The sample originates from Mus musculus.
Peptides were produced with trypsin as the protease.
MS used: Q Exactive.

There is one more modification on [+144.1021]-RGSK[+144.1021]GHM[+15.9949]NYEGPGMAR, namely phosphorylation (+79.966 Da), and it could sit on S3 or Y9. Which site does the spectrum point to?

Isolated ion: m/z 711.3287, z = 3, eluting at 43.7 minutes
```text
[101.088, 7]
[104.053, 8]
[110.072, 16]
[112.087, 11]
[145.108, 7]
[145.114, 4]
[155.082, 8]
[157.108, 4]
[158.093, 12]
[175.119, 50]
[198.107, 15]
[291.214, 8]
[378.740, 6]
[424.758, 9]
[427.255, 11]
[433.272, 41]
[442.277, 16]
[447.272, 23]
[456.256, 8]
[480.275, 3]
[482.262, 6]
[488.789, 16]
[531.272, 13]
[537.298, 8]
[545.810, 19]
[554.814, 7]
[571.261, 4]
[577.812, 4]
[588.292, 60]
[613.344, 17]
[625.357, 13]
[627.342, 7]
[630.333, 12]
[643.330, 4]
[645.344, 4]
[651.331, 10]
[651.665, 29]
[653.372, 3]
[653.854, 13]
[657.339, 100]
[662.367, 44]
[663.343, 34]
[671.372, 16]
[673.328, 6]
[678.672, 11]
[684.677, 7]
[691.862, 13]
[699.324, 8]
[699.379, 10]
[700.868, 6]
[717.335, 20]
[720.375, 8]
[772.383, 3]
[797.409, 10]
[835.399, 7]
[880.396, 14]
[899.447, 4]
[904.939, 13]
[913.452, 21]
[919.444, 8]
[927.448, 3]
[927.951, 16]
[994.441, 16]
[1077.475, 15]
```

What is seen for y(8) at 880.396 and y(9) at 994.441 fits S3 and does not fit Y9. Site assignment: S3 ([+144.1021]-RGS[+79.9663]K[+144.1021]GHM[+15.9949]NYEGPGMAR).

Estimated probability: 99%
Labelled peaks:
m/z 588.292: y(6)
m/z 175.119: y(1)
m/z 447.272: b(6)-98^2
m/z 717.335: y(7)
m/z 994.441: y(9)
m/z 110.072: imm H
m/z 1077.475: y(10)-64
m/z 880.396: y(8)
m/z 531.272: y(5)
m/z 158.093: y(1)-17
m/z 427.255: b(3)-98
m/z 112.087: imm R-17
m/z 678.672: precursor-98^3
m/z 699.324: y(7)-18
m/z 104.053: imm M
m/z 145.108: intact tag
m/z 378.740: b(5)-98^2
m/z 571.261: y(6)-17
m/z 577.812: b(8)-98^2
m/z 157.108: y(1)-18